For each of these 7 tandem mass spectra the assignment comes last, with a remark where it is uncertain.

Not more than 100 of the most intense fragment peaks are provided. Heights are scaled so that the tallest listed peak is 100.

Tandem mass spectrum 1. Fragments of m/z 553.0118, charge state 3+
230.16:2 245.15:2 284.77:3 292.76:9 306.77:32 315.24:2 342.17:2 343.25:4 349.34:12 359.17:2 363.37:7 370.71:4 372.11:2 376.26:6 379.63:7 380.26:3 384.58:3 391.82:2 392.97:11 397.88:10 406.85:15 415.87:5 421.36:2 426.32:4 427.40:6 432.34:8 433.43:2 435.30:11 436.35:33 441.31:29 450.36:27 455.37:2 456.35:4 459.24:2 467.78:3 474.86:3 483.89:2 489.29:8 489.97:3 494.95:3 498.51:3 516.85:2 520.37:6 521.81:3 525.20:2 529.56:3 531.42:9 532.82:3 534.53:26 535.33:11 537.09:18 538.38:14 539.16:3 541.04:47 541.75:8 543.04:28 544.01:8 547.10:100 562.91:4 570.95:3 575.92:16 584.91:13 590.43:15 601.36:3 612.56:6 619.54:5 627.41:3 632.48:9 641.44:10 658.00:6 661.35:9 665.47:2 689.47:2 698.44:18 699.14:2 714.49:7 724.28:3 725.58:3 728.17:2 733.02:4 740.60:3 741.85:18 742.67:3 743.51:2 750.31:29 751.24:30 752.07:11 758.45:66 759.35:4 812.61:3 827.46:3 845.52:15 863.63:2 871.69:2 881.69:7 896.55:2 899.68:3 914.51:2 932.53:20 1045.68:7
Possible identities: {"ELQTILNRIISK(tmt)": "probable"}
Peak identities:
* 845.52 = y5
* 537.09 = y7++
* 349.34 = b6++
* 406.85 = b7++
* 541.04 = b9++
* 641.44 = b11++
* 547.10 = precursor-H2O+++

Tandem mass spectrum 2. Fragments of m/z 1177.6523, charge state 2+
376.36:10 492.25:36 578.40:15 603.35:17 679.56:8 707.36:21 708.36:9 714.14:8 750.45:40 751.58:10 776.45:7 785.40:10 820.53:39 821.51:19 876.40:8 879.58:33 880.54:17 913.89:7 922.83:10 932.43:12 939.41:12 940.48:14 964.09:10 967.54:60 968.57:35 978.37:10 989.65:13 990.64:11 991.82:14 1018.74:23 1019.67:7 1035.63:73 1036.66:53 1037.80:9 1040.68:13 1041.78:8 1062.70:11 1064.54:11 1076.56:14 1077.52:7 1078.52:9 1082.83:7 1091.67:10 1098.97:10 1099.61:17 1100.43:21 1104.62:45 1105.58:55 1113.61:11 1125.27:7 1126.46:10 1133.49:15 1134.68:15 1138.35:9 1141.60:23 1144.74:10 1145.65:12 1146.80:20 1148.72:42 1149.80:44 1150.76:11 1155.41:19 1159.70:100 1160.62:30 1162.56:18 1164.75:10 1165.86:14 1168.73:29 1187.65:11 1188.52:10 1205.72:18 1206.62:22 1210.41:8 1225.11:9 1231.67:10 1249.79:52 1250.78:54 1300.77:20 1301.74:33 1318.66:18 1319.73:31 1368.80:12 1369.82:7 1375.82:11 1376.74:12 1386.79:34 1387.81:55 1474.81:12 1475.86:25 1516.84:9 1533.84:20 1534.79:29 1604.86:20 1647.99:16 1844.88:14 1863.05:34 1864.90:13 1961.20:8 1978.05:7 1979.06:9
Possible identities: {"(tmt)-FDSQLFHTIGVEFLNK(tmt) via the M+1 peak": "secure"}
Peak identities:
* 376.36 = y1
* 603.35 = y3
* 750.45 = y4
* 879.58 = y5
* 1035.63 = y7
* 1148.72 = y8
* 1249.79 = y9
* 1386.79 = y10
* 1533.84 = y11
* 492.25 = b2
* 707.36 = b4
* 820.53 = b5
* 967.54 = b6
* 1104.62 = b7
* 1205.72 = b8
* 1318.66 = b9
* 1375.82 = b10
* 1474.81 = b11
* 1978.05 = b15
* 1368.80 = y10-H2O
* 1516.84 = y11-NH3
* 1187.65 = b8-H2O
* 1300.77 = b9-H2O
* 1301.74 = b9-NH3
* 1961.20 = b15-NH3
* 1076.56 = a7
* 708.36 = b4 isotope
* 751.58 = y4 isotope
* 821.51 = b5 isotope
* 880.54 = y5 isotope
* 968.57 = b6 isotope
* 1036.66 = y7 isotope
* 1979.06 = b15 isotope

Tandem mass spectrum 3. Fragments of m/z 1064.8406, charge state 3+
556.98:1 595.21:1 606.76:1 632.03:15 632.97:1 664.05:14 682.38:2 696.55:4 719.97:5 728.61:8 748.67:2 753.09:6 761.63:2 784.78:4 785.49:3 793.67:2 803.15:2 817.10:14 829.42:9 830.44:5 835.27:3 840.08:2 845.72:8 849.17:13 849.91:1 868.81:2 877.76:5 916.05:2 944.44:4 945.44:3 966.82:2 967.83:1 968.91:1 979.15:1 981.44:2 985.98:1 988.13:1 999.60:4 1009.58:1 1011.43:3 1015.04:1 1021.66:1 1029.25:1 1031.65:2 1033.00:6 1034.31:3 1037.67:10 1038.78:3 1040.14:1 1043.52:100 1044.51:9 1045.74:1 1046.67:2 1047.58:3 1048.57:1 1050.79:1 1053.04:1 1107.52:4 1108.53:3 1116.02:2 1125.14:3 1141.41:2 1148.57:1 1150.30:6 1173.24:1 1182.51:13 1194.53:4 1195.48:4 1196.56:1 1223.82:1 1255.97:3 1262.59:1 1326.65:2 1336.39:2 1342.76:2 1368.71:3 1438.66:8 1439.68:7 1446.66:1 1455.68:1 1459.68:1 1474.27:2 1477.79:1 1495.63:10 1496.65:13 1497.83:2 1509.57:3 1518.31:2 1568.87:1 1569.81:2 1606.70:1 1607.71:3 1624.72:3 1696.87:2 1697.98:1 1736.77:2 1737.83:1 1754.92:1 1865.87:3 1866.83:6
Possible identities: {"(tmt)-ARPPGQEM(ox)VDELQ(deam)GPFSYDFSYWAR": "favoured", "(tmt)-ARPPGQ(deam)EM(ox)VDELQGPFSYDFSYWAR": "outside chance"}
The fragments leave the site open.
Peak identities under the best match:
* 682.38 = y5
* 829.42 = y6
* 944.44 = y7
* 1107.52 = y8
* 1194.53 = y9
* 1438.66 = y11
* 719.97 = y11++
* 1495.63 = y12
* 1624.72 = y13
* 1866.83 = y15
* 1368.71 = y23++
* 1326.65 = b10
* 664.05 = b10++
* 728.61 = b11++
* 849.17 = b13++
* 1754.92 = b14
* 1043.52 = b17++
* 1125.14 = b18++
* 1182.51 = b19++
* 1607.71 = y13-NH3
* 830.44 = y6 isotope
* 1108.53 = y8 isotope
* 1195.48 = y9 isotope
* 1439.68 = y11 isotope

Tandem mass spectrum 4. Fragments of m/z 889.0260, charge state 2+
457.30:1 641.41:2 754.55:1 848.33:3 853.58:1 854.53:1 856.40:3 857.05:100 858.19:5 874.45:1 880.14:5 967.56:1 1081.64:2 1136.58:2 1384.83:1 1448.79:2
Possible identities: {"(tmt)-VQAILVNIFGGIM(ox)R via the M+1 peak": "probable"}
Peak identities:
* 457.30 = b2
* 641.41 = b4
* 754.55 = b5
* 853.58 = b6
* 967.56 = b7

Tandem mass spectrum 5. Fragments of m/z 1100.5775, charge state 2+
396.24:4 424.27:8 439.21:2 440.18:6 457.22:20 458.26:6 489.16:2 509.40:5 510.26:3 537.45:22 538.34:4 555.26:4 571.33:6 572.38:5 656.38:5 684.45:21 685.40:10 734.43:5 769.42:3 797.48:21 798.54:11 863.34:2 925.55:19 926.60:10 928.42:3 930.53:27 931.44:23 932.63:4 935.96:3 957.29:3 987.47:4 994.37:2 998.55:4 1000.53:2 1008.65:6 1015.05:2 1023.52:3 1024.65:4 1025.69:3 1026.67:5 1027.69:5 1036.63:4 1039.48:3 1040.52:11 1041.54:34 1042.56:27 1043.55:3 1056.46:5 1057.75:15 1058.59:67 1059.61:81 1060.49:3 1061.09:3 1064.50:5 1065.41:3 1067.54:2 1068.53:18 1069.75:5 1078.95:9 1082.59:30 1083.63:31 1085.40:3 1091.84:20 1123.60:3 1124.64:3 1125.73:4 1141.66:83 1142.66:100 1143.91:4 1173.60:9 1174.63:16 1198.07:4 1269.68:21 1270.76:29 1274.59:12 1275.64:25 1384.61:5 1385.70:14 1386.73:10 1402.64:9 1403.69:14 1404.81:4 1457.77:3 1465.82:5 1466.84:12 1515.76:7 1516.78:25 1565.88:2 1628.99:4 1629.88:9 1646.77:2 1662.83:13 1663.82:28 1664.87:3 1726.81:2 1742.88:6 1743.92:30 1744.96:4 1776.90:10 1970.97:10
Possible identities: {"(tmt)-GHIFVQTDQPIYN(deam)PGQR": "outside chance", "(tmt)-GHIFVQTDQ(deam)PIYNPGQR": "outside chance"}
Peak identities under the best match:
* 457.22 = y4
* 1516.78 = y13
* 1663.82 = y14
* 1776.90 = y15
* 424.27 = b2
* 684.45 = b4
* 1465.82 = b11
* 1628.99 = b12
* 1743.92 = b13
* 439.21 = y4-H2O
* 440.18 = y4-NH3
* 555.26 = y5-NH3
* 928.42 = y8-NH3
* 1056.46 = y9-NH3
* 1646.77 = y14-NH3
* 1726.81 = b13-NH3
* 396.24 = a2
* 509.40 = a3
* 656.38 = a4
* 537.45 = b3 or y9++
* 1091.84 = precursor-H2O++
* 458.26 = y4 isotope
* 685.40 = b4 isotope
* 1664.87 = y14 isotope
* 1744.96 = b13 isotope

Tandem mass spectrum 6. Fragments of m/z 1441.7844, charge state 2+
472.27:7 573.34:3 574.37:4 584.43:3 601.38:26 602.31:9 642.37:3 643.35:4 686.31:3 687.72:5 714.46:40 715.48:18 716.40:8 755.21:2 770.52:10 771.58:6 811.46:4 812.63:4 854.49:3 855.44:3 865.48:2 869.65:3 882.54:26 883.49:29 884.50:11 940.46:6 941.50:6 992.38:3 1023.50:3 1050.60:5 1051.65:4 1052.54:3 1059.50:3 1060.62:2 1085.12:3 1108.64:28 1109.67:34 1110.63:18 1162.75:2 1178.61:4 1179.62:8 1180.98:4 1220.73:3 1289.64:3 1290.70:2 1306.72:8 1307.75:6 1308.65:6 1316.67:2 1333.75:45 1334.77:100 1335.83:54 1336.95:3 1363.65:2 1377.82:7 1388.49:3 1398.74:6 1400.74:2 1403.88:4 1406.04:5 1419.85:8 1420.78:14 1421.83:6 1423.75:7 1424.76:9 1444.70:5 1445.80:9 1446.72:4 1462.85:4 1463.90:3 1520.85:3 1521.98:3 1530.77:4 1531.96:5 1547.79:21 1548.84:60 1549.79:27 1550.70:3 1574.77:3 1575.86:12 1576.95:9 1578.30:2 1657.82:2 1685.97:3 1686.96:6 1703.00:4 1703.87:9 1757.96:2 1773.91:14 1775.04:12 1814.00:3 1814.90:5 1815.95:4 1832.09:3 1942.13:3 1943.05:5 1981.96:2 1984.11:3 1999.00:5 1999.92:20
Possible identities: {"(tmt)-NQELPAPAQQLQ(deam)PQPAAVQGLEPAR via the M+1 peak": "uncertain", "(tmt)-NQELPAPAQQLQPQ(deam)PAAVQGLEPAR via the M+1 peak": "outside chance"}
Peak identities under the best match:
* 642.37 = y6
* 770.52 = y7
* 869.65 = y8
* 940.46 = y9
* 1108.64 = y11
* 1333.75 = y13
* 1462.85 = y14
* 1575.86 = y15
* 1703.87 = y16
* 1832.09 = y17
* 1999.92 = y19
* 601.38 = b3
* 714.46 = b4
* 811.46 = b5
* 882.54 = b6
* 1050.60 = b8
* 1178.61 = b9
* 1306.72 = b10
* 1419.85 = b11
* 1548.84 = b12
* 1773.91 = b14
* 1942.13 = b16
* 1316.67 = y13-NH3
* 1444.70 = y14-H2O
* 1445.80 = y14-NH3
* 1685.97 = y16-H2O
* 1686.96 = y16-NH3
* 1814.00 = y17-H2O
* 1814.90 = y17-NH3
* 584.43 = b3-NH3
* 865.48 = b6-NH3
* 1289.64 = b10-NH3
* 1530.77 = b12-H2O
* 573.34 = a3
* 854.49 = a6
* 1520.85 = a12
* 602.31 = b3 isotope
* 715.48 = b4 isotope
* 771.58 = y7 isotope
* 1051.65 = b8 isotope
* 1290.70 = b10-NH3 isotope
* 1307.75 = b10 isotope
* 1446.72 = y14-NH3 isotope
* 1463.90 = y14 isotope
* 1549.79 = b12 isotope
* 1576.95 = y15 isotope
* 1775.04 = b14 isotope
* 1815.95 = y17-NH3 isotope
* 1943.05 = b16 isotope

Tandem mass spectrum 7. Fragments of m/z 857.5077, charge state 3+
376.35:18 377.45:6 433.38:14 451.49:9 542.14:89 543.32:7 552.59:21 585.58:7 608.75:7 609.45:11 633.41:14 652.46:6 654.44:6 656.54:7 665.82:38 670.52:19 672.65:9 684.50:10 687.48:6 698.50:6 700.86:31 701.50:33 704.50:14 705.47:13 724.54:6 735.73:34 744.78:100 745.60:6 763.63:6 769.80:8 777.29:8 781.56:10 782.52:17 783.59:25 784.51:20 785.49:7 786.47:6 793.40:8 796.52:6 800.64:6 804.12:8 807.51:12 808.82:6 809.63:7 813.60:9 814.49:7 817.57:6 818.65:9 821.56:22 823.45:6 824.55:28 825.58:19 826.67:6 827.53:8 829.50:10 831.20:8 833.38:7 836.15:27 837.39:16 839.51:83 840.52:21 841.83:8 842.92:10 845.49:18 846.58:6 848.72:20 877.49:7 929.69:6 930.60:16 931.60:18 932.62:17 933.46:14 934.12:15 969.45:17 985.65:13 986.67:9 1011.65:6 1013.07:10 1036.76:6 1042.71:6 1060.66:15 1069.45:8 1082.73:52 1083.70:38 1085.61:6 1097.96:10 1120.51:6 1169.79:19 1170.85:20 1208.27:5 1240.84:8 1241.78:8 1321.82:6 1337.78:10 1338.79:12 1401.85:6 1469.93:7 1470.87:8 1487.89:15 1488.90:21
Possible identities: {"(tmt)-K(tmt)GAADSDLLASPPAIASLGK(tmt) via the M+1 peak": "secure"}
Peak identities:
* 376.35 = y1
* 433.38 = y2
* 633.41 = y4
* 704.50 = y5
* 817.57 = y6
* 985.65 = y8
* 1082.73 = y9
* 542.14 = y9++
* 1169.79 = y10
* 585.58 = y10++
* 1240.84 = y11
* 451.49 = b5++
* 552.59 = b7++
* 665.82 = b9++
* 700.86 = b10++
* 1487.89 = b11
* 744.78 = b11++
* 793.40 = b12++
* 841.83 = b13++
* 969.45 = b16++
* 1013.07 = b17++
* 1069.45 = b18++
* 1097.96 = b19++
* 800.64 = y6-NH3
* 698.50 = b3-NH3
* 1085.61 = b7-H2O
* 1469.93 = b11-H2O
* 735.73 = b11-H2O++
* 377.45 = y1 isotope
* 986.67 = y8 isotope
* 1083.70 = y9 isotope

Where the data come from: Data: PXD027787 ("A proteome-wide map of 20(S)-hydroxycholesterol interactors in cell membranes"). Organism(s): Mus musculus. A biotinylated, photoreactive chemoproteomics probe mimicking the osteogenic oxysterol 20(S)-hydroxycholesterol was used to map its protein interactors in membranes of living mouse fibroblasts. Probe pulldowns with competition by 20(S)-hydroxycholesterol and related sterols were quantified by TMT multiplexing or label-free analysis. Biotinylated probe pulldowns from NIH3T3 cell lysates; on-bead reduction, alkylation and trypsin digestion; C18 stage-tip desalting; TMT6/TMT10 labelling or label-free; Orbitrap Eclipse with real-time search and Q Exactive HF. Digestion of the proteins employed trypsin. Fragment ions were generated by CID. Low-resolution MS/MS; allow 0.5 m/z on fragment masses.